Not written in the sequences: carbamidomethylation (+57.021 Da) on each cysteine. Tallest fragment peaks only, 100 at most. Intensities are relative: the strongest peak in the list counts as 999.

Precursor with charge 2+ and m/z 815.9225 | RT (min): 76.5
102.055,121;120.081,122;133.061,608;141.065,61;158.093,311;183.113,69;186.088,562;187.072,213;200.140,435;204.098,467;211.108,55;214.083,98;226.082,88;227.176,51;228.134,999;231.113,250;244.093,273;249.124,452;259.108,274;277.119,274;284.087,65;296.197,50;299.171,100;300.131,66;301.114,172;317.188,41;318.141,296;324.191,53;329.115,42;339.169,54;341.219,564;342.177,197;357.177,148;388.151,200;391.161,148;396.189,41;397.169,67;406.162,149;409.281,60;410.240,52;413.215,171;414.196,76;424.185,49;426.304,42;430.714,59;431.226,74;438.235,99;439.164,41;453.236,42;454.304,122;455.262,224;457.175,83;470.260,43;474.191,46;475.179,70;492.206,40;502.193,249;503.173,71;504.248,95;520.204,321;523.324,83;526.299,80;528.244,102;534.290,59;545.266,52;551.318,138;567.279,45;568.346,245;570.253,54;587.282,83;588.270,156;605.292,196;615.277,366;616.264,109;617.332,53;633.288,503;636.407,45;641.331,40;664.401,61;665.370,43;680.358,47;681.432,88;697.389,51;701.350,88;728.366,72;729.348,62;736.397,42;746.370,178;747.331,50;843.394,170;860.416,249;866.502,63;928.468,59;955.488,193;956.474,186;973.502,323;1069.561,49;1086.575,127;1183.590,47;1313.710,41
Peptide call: EFENILNLLNINAN
Conf.: very strong, 99%
Modifications: none; Chemical formula: C72H115N19O24; Theoretical neutral mass: 1629.8362 Da; Matched intensity: 77%; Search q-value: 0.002; Species: Plasmodium falciparum; Measured neutral mass: 1629.830 Da; Stretches of unproven order: E1-F2
Identified fragments: 228.13: internal NI | 133.06: y(1)+ | 341.22: internal NIL | 186.09: y(2)-H2O+ | 633.29: b(5)+ | 204.10: y(2)+ | 249.12: a(2)+ | 200.14: internal NI-CO | 615.28: b(5)-H2O+ | 973.50: b(8)+ | 520.20: b(4)+ | 318.14: y(3)+ | 277.12: b(2)+ | 259.11: b(2)-H2O+ | 244.09: internal EN | 502.19: b(4)-H2O+ | 860.42: b(7)+ | 455.26: internal NILN | 187.07: y(2)-NH3+ | 388.15: b(3)-H2O+ | 342.18: internal NIN | 605.29: a(5)+ | 955.49: b(8)-H2O+ | 956.47: b(8)-NH3+ | 746.37: b(6)+ | 301.11: y(3)-NH3+ | 413.22: y(4)-H2O+ | 843.39: b(7)-NH3+ | 406.16: b(3)+ | 357.18: internal ENI | 391.16: internal FEN | 1086.58: b(9)+ | 120.08: imm. F | 454.30: internal ILNL | 102.06: a(1)+ | 616.26: b(5)-NH3+ | 528.24: y(5)-NH3+ | 299.17: internal INA | 504.25: internal FENI | 226.08: internal EN-H2O | 414.20: y(4)-NH3+ | 431.23: y(4)+ | 728.37: b(6)-H2O+ | 503.17: b(4)-NH3+ | 300.13: y(3)-H2O+ | 729.35: b(6)-NH3+ | 339.17: internal ENI-H2O | 545.27: y(5)+ | 227.18: internal IL | 1069.56: b(9)-NH3+ | 1183.59: b(10)-NH3+ | 470.26: internal ENIL | 1313.71: b(11)+ | 641.33: y(6)-NH3+ | 492.21: a(4)+

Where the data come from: Source species: Plasmodium falciparum 3D7. The sample: material: schizonts (in human erythrocytes); extract: anti-HA immunoprecipitate, SDS-PAGE gel band; fraction: gel band I. Digest: trypsin. Spectra were recorded on Orbitrap Fusion Lumos using HCD fragmentation.